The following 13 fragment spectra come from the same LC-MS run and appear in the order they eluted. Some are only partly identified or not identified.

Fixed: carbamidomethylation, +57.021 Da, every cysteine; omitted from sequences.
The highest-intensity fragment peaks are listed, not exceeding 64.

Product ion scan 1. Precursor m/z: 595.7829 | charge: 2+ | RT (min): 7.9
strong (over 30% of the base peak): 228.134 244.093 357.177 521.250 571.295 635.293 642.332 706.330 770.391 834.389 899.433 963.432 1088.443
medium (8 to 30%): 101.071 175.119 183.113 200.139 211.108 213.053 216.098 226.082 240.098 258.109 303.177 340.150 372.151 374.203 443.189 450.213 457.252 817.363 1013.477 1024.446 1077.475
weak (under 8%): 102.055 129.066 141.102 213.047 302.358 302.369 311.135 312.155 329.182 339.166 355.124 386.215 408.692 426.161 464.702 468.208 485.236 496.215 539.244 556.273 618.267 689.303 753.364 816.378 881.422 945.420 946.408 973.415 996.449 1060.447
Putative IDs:
1. INEQANAM(ox)QR, confident
Monoisotopic mass: 1189.5510 Da
Mass error: +0.2 ppm
Share of listed intensity explained: 85%
Bonds covered: 9 of 9
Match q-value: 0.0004
Peak annotations:
175.119 y1
303.177 y2
450.213 y3
521.250 y4
635.293 y5
706.330 y6
834.389 y7
963.432 y8
1077.475 y9
539.244 y9^2
228.134 b2
357.177 b3
485.236 b4
556.273 b5
386.215 y3-CH4SO
457.252 y4-CH4SO
571.295 y5-CH4SO
618.267 y5-NH3
642.332 y6-CH4SO
689.303 y6-NH3
770.391 y7-CH4SO
817.363 y7-NH3
899.433 y8-CH4SO
945.420 y8-H2O
946.408 y8-NH3
1013.477 y9-CH4SO
1060.447 y9-NH3
211.108 b2-NH3
339.166 b3-H2O
340.150 b3-NH3
468.208 b4-NH3
200.139 a2
329.182 a3
216.098 int. NE-CO
226.082 int. NE-H2O
240.098 int. EQ-H2O
244.093 int. NE
258.109 int. EQ
372.151 int. NEQ
443.189 int. NEQA
101.071 imm. Q
102.055 imm. E

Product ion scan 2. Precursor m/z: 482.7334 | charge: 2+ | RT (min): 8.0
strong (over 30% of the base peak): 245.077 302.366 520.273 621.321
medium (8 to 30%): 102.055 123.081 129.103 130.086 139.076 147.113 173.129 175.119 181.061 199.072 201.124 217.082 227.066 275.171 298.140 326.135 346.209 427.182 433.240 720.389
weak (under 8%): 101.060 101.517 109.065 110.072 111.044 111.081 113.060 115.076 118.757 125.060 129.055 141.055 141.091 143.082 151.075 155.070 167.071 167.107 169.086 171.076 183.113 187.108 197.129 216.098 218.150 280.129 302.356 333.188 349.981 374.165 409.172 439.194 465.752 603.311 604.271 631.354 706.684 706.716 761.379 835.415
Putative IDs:
1. EDVTSSAGAK, confident
Monoisotopic mass: 963.4509 Da
Mass error: +1.4 ppm
Share of listed intensity explained: 63%
Bonds covered: 9 of 9
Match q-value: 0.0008
Peak annotations:
147.113 y1
218.150 y2
275.171 y3
346.209 y4
433.240 y5
520.273 y6
621.321 y7
720.389 y8
835.415 y9
245.077 b2
129.103 y1-H2O
130.086 y1-NH3
201.124 y2-NH3
603.311 y7-H2O
227.066 b2-H2O
326.135 b3-H2O
427.182 b4-H2O
102.055 a1
217.082 a2
216.098 int. SAG

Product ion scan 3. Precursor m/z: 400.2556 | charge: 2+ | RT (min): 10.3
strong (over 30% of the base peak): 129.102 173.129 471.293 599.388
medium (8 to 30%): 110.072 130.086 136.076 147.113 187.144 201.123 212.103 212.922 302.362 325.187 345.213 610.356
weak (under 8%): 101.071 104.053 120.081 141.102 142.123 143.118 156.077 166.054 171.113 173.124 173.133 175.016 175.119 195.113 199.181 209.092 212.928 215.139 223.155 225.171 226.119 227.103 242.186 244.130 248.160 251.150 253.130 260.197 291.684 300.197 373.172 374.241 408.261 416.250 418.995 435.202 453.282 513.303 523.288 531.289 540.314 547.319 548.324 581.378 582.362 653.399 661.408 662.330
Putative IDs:
1. SLKPNIK, possible
2. SIKPNIK, possible
These differ only by I and L, which have the same mass.
Peak annotations, taking the likeliest candidate:
147.113 y1
260.197 y2
374.241 y3
471.293 y4
599.388 y5
300.197 y5^2
201.123 b2
540.314 b5
653.399 b6
129.102 y1-H2O
130.086 y1-NH3
242.186 y2-H2O
453.282 y4-H2O
582.362 y5-NH3
291.684 y5-NH3^2
408.261 b4-H2O
523.288 b5-NH3
173.129 a2
212.103 int. PN
325.187 int. PNI

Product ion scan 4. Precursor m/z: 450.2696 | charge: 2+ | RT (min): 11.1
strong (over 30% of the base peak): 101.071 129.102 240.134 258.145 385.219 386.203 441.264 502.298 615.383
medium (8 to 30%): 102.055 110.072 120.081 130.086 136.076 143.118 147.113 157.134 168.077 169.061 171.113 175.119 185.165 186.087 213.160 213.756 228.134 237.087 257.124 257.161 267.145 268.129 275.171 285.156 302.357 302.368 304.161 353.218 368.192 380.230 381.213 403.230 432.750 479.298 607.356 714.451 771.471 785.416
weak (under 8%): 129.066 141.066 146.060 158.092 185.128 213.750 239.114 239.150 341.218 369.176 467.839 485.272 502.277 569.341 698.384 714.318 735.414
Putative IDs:
1. QGVIVQQK, confident
Monoisotopic mass: 898.5236 Da
Mass error: +1.1 ppm
Share of listed intensity explained: 71%
Bonds covered: 7 of 7
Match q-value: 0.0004
Peak annotations:
147.113 y1
275.171 y2
403.230 y3
502.298 y4
615.383 y5
714.451 y6
771.471 y7
186.087 b2
285.156 b3
129.102 y1-H2O
130.086 y1-NH3
258.145 y2-NH3
385.219 y3-H2O
386.203 y3-NH3
485.272 y4-NH3
168.077 b2-H2O
169.061 b2-NH3
267.145 b3-H2O
268.129 b3-NH3
380.230 b4-H2O
381.213 b4-NH3
479.298 b5-H2O
607.356 b6-H2O
735.414 b7-H2O
101.071 a1
158.092 a2
257.161 a3
441.264 parent-H2O^2
185.165 int. VI-CO
213.160 int. VI
228.134 int. VQ
257.124 int. QQ
341.218 int. IVQ

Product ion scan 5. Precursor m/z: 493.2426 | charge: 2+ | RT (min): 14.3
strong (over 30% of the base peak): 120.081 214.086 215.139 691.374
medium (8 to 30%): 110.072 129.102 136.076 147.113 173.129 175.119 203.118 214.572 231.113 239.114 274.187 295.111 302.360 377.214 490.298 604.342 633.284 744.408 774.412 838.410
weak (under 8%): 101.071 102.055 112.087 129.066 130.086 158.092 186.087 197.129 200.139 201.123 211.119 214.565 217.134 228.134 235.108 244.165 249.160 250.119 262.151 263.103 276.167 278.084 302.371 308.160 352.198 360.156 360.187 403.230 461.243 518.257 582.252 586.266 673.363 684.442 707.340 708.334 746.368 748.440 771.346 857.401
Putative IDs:
1. FM(ox)SNITTR, confident
Monoisotopic mass: 984.4699 Da
Mass error: +0.8 ppm
Share of listed intensity explained: 42%
Bonds covered: 7 of 7
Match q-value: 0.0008
Peak annotations:
175.119 y1
276.167 y2
377.214 y3
490.298 y4
604.342 y5
691.374 y6
838.410 y7
295.111 b2
158.092 y1-NH3
360.187 y3-NH3
673.363 y6-H2O
774.412 y7-CH4SO
231.113 b2-CH4SO
461.243 parent-CH4SO^2
112.087 imm. R-NH3
120.081 imm. F

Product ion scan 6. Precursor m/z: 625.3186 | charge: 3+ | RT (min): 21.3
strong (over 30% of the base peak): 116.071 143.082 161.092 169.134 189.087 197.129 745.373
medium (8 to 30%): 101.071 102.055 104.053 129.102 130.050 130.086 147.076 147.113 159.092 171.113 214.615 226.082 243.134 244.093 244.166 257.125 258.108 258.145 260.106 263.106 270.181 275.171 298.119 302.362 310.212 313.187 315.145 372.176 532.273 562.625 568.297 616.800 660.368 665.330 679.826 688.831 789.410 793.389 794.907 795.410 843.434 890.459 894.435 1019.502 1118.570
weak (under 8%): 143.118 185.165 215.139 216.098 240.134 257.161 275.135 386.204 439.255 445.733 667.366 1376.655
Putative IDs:
1. STPVIEEVETEKQEQK, confident
Monoisotopic mass: 1872.9317 Da
Mass error: +1.2 ppm
Share of listed intensity explained: 46%
Bonds covered: 12 of 15
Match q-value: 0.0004
Peak annotations:
147.113 y1
275.171 y2
532.273 y4
660.368 y5
789.410 y6
890.459 y7
445.733 y7^2
1019.502 y8
1118.570 y9
1376.655 y11
688.831 y11^2
745.373 y12^2
794.907 y13^2
843.434 y14^2
562.625 y14^3
189.087 b2
129.102 y1-H2O
130.086 y1-NH3
257.161 y2-H2O
386.204 y3-H2O
679.826 y11-H2O^2
161.092 a2
258.145 a3
310.212 int. PVI
372.176 int. IEE
439.255 int. PVIE
568.297 int. PVIEE
667.366 int. PVIEEV
101.071 imm. Q
102.055 imm. E
795.410 y13^2 iso1

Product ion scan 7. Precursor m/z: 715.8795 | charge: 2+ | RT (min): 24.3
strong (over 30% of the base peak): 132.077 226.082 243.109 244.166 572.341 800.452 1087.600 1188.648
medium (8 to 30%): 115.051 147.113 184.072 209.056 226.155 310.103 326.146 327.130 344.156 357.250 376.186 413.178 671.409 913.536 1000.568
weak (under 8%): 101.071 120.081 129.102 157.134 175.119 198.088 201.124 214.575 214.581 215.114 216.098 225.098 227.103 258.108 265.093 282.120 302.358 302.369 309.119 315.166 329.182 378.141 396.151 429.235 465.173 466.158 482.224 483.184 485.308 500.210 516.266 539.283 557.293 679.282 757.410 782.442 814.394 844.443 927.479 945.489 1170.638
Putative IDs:
1. NQTSSLEVSQLPK, confident
Monoisotopic mass: 1429.7413 Da
Mass error: +2.2 ppm
Share of listed intensity explained: 73%
Bonds covered: 11 of 12
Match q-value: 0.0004
Peak annotations:
147.113 y1
244.166 y2
357.250 y3
485.308 y4
572.341 y5
671.409 y6
800.452 y7
913.536 y8
1000.568 y9
1087.600 y10
1188.648 y11
243.109 b2
344.156 b3
129.102 y1-H2O
226.155 y2-H2O
782.442 y7-H2O
1170.638 y11-H2O
225.098 b2-H2O
226.082 b2-NH3
326.146 b3-H2O
327.130 b3-NH3
413.178 b4-H2O
500.210 b5-H2O
215.114 a2
198.088 int. SQ-H2O
201.124 int. SL
216.098 int. SQ
315.166 int. VSQ
329.182 int. SQL
429.235 int. SLEV
101.071 imm. Q

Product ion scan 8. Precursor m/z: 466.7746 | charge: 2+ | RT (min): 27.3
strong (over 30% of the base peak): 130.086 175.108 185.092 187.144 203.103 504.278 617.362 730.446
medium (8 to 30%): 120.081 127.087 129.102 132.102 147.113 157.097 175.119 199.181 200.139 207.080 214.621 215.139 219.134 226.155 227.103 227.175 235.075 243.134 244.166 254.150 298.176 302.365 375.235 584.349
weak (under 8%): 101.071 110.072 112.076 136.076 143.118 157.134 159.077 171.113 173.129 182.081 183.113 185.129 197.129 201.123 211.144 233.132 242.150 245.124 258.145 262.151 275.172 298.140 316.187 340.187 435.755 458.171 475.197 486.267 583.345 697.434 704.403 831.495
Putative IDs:
1. TTLIELSR, confident
Monoisotopic mass: 931.5338 Da
Mass error: +0.9 ppm
Share of listed intensity explained: 62%
Bonds covered: 7 of 7
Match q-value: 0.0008
Peak annotations:
175.119 y1
262.151 y2
375.235 y3
504.278 y4
617.362 y5
730.446 y6
831.495 y7
203.103 b2
316.187 b3
245.124 y2-NH3
486.267 y4-H2O
185.092 b2-H2O
298.176 b3-H2O
175.108 a2
173.129 int. LS-CO
183.113 int. LS-H2O
187.144 int. TL-CO
197.129 int. TL-H2O
199.181 int. LI-CO
201.123 int. LS
215.139 int. TL
227.175 int. LI
243.134 int. IE

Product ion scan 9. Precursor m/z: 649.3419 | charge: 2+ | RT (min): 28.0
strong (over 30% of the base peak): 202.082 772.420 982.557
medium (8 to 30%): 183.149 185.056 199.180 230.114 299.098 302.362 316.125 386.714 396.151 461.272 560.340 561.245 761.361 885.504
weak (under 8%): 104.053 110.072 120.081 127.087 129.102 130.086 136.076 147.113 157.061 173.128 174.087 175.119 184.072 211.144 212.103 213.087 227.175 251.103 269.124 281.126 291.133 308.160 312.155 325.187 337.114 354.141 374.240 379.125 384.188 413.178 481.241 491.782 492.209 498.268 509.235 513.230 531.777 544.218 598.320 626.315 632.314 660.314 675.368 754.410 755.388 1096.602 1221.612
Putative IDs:
1. SNNPLPDVSNLK, confident
Monoisotopic mass: 1296.6674 Da
Mass error: +1.4 ppm
Share of listed intensity explained: 70%
Bonds covered: 9 of 11
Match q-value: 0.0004
Peak annotations:
147.113 y1
374.240 y3
461.272 y4
560.340 y5
675.368 y6
772.420 y7
386.714 y7^2
885.504 y8
982.557 y9
491.782 y9^2
1096.602 y10
202.082 b2
316.125 b3
413.178 b4
129.102 y1-H2O
130.086 y1-NH3
754.410 y7-H2O
755.388 y7-NH3
184.072 b2-H2O
185.056 b2-NH3
299.098 b3-NH3
396.151 b4-NH3
509.235 b5-NH3
174.087 a2
183.149 int. PL-CO
211.144 int. PL
212.103 int. NP
213.087 int. PD
312.155 int. PDV
325.187 int. NPL
513.230 int. PDVSN
626.315 int. PDVSNL

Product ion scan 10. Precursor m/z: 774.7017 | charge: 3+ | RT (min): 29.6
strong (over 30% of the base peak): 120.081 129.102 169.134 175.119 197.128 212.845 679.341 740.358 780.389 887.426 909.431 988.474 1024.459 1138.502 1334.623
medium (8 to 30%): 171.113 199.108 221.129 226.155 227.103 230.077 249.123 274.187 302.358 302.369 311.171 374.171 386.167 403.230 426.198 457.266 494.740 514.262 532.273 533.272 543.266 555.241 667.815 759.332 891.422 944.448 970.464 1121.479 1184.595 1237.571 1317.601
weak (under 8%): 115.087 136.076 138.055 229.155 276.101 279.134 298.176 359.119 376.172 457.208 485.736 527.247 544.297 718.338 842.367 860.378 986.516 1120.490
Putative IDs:
1. KPSSNPEFTPVNDETFEEVR, confident
Monoisotopic mass: 2321.0812 Da
Mass error: +0.9 ppm
Share of listed intensity explained: 81%
Bonds covered: 15 of 19
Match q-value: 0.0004
Peak annotations:
175.119 y1
274.187 y2
403.230 y3
532.273 y4
679.341 y5
780.389 y6
909.431 y7
1024.459 y8
1138.502 y9
1237.571 y10
1334.623 y11
667.815 y11^2
718.338 y12^2
226.155 b2
514.262 b5
740.358 b7
887.426 b8
988.474 b9
494.740 b9^2
543.266 b10^2
1184.595 b11
891.422 y7-H2O
1120.490 y9-H2O
1121.479 y9-NH3
1317.601 y11-NH3
249.123 b5-NH3^2
970.464 b9-H2O
485.736 b9-H2O^2
169.134 int. PV-CO
171.113 int. TP-CO
197.128 int. PV
199.108 int. TP
227.103 int. PE
230.077 int. ND
298.176 int. TPV
311.171 int. PVN
359.119 int. NDE
374.171 int. PEF
386.167 int. PSSN
426.198 int. PVND
555.241 int. PVNDE
120.081 imm. F

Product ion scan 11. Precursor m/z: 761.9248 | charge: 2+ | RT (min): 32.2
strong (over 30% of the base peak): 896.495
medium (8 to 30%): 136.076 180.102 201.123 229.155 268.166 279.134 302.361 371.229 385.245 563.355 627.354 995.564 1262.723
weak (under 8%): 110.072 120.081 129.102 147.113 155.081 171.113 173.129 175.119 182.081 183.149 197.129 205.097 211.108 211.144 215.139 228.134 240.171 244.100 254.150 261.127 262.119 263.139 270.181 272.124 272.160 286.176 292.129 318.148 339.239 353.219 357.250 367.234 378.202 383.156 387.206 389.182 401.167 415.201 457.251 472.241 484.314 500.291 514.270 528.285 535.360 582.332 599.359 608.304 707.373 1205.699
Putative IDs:
1. LM(ox)GPIVPGATLPGGAR, probable
Monoisotopic mass: 1521.8337 Da
Mass error: +0.9 ppm
Share of listed intensity explained: 47%
Bonds covered: 7 of 15
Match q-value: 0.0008
Peak annotations:
175.119 y1
457.251 y5
896.495 y10
995.564 y11
1205.699 y13
1262.723 y14
261.127 b2
318.148 b3
415.201 b4
528.285 b5
627.354 b6
197.129 b2-CH4SO
254.150 b3-CH4SO
563.355 b6-CH4SO
387.206 a4
500.291 a5
599.359 a6
268.166 int. GPI
286.176 int. ATL
367.234 int. GPIV

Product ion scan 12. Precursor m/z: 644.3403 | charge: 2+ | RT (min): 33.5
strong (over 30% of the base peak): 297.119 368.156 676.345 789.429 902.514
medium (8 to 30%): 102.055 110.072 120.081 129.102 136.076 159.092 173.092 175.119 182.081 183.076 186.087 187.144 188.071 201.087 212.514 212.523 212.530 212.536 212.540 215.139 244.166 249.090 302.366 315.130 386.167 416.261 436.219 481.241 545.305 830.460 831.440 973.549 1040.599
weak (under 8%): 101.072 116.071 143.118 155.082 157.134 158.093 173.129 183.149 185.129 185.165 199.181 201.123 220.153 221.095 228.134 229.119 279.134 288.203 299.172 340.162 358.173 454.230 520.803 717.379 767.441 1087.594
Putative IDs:
1. EANALLMEQLR, confident
Monoisotopic mass: 1286.6653 Da
Mass error: +0.6 ppm
Share of listed intensity explained: 55%
Bonds covered: 9 of 10
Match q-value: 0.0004
Peak annotations:
175.119 y1
288.203 y2
416.261 y3
545.305 y4
676.345 y5
789.429 y6
902.514 y7
973.549 y8
1087.594 y9
201.087 b2
315.130 b3
386.167 b4
158.093 y1-NH3
183.076 b2-H2O
297.119 b3-H2O
368.156 b4-H2O
481.241 b5-H2O
102.055 a1
173.092 a2
358.173 a4
157.134 int. AL-CO
185.129 int. AL
186.087 int. AN
299.172 int. NAL
101.072 imm. Q

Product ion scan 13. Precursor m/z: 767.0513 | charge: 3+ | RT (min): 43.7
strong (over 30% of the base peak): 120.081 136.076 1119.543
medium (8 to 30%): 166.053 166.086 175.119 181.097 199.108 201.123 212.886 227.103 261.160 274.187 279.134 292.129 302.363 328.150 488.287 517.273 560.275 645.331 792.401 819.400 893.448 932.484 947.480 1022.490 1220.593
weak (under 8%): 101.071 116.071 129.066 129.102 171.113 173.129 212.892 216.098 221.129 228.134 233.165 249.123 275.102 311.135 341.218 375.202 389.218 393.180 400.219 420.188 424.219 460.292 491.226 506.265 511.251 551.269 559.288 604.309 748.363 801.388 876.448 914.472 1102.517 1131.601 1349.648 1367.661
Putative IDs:
1. YQQALSGALFTPETFQNEVR, confident
Monoisotopic mass: 2298.1281 Da
Mass error: +1.7 ppm
Share of listed intensity explained: 79%
Bonds covered: 16 of 19
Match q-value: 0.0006
Peak annotations:
175.119 y1
274.187 y2
517.273 y4
645.331 y5
792.401 y6
893.448 y7
1022.490 y8
1119.543 y9
560.275 y9^2
1220.593 y10
1367.661 y11
292.129 b2
420.188 b3
491.226 b4
604.309 b5
748.363 b7
819.400 b8
932.484 b9
1102.517 y9-NH3
551.269 y9-H2O^2
1349.648 y11-H2O
275.102 b2-NH3
801.388 b8-H2O
914.472 b9-H2O
129.066 int. GA
171.113 int. TP-CO
173.129 int. LS-CO
181.097 int. TP-H2O
199.108 int. TP
201.123 int. LS
216.098 int. SGA
221.129 int. FT-CO
227.103 int. PE
233.165 int. LF-CO
249.123 int. FT
261.160 int. LF
328.150 int. TPE
389.218 int. GALF
400.219 int. QALS
101.071 imm. Q
120.081 imm. F
136.076 imm. Y

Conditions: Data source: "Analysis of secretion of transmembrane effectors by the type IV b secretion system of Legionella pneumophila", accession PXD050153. Taxonomy: Legionella pneumophila. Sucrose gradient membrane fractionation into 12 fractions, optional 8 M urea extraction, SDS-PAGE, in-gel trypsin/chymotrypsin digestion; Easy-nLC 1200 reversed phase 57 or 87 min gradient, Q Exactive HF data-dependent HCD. The peptides result from digestion with trypsin. Fragmentation: HCD.